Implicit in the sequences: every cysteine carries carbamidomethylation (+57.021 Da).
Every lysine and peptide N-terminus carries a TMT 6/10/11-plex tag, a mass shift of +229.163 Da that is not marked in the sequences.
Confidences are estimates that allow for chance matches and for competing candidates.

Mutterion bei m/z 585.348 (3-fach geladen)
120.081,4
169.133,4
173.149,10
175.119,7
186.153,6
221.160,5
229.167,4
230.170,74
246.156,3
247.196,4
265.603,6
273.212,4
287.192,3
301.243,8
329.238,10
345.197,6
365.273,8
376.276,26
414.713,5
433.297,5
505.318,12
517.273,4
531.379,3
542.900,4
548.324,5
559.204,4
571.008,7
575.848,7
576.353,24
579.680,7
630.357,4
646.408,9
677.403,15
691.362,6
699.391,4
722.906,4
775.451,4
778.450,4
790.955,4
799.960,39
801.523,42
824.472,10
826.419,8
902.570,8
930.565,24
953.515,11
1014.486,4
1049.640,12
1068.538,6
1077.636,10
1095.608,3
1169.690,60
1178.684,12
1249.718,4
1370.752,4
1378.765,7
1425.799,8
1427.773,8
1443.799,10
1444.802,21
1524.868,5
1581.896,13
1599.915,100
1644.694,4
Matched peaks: 120.08 Imm-F; 230.17 intact tag; 301.24 a1; 329.24 b1; 376.28 y1; 505.32 y2; 576.35 y3; 677.40 y4; 801.52 b3; 824.47 y5; 902.57 a4; 930.57 b4; 953.52 y6; 1049.64 a5; 1068.54 y7; 1077.64 b5; 1178.68 b6; 1249.72 b7; 1378.77 b8; 1425.80 y8
Peptide call: VKDEFTAEK (prob. 0.99)
Mods: only the fixed ones
Chemical formula: C71[13C]12H135N14[15N]3O23
Monoisotopic mass: 1753.0230 Da
Backbone bonds with an ion: 8 of 8
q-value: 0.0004
Protein match: Microtubule-associated protein 2 (Map2, P20357)
Position in protein: 927-935
Species: Mus musculus
Measured neutral mass: 1753.022 Da

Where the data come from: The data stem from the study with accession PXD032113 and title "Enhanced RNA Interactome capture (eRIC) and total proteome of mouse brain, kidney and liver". Organism of origin: Mus musculus. The digestion used trypsin. MS/MS acquired on Orbitrap Fusion Lumos.